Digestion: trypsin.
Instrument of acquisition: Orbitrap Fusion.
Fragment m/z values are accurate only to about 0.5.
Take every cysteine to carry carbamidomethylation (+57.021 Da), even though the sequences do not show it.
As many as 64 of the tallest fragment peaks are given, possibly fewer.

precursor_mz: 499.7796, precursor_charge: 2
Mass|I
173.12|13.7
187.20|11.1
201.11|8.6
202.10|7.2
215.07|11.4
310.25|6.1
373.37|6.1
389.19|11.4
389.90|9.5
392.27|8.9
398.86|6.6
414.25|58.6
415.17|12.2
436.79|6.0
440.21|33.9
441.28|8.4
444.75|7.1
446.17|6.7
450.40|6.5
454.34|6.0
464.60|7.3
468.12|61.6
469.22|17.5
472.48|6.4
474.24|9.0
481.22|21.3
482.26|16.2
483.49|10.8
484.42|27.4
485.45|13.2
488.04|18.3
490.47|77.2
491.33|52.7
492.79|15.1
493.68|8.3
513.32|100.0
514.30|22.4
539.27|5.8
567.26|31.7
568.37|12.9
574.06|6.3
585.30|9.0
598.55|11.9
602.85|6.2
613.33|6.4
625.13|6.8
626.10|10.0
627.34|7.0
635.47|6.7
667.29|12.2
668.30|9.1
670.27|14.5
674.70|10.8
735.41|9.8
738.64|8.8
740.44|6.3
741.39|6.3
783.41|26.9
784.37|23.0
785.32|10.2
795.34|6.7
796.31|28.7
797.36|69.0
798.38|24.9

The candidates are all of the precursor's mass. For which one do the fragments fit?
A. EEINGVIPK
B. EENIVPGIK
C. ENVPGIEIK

B
A count of matched b and y ions gives 3 for A, 6 for B and 2 for C.

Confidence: 99%
Peaks accounted for: 414.25 [y4]; 415.17 [y4 iso1]; 468.12 [b4-H2O]; 490.47 [parent-H2O(2+)]; 513.32 [y5]; 514.30 [y5 iso1]; 567.26 [b5-H2O]; 568.37 [b5-H2O iso1]; 585.30 [b5]; 740.44 [y7]